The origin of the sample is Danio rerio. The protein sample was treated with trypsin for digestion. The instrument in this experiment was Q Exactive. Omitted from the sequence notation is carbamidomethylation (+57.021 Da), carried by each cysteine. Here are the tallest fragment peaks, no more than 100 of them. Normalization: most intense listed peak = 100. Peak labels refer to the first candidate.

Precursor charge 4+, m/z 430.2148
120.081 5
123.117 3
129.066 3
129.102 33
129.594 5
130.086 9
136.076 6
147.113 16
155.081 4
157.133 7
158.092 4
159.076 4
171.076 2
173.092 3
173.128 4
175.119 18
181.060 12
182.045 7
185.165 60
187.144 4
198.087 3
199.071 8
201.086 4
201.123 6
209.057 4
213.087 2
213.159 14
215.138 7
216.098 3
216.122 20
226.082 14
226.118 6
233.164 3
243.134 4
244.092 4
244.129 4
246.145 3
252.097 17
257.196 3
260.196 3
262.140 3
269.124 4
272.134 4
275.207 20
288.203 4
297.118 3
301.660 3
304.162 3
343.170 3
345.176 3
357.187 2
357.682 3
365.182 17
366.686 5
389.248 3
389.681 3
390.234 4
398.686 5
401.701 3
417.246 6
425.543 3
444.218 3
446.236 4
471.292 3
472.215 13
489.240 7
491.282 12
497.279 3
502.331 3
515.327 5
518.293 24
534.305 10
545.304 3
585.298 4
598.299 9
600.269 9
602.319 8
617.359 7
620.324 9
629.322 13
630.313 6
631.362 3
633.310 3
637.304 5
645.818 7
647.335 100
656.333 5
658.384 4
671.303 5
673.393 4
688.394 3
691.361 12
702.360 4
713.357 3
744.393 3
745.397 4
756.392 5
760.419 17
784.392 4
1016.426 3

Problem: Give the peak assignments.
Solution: 147.113: y1 +K, 275.207: y2 +K, 390.234: y3 +D, 491.282: y4 +T, 246.145: y4^2, 620.324: y5 +E, 691.361: y6 +A, 645.818: y11^2, 702.360: y12^2 +L, 244.092: b2 +EN, 129.102: y1-H2O, 130.086: y1-NH3, 257.196: y2-H2O, 129.594: y2-NH3^2, 602.319: y5-H2O, 301.660: y5-H2O^2, 401.701: y7-NH3^2, 637.304: y11-NH3^2, 226.082: b2-H2O, 297.118: b3-H2O, 216.098: a2

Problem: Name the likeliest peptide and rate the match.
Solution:
1. ENALDRAEQAETDKK | almost certain

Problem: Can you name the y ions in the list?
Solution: y1, y2, y3, y4, y5, y6, y11 and y12.

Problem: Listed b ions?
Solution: b2.

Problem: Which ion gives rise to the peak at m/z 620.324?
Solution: m/z 620.324 is due to y5, that is, the last 5 residues (ETDKK), charge 1+.

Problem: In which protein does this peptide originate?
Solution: Tropomyosin alpha-1 chain (tpma, P13104), residues 16 to 30.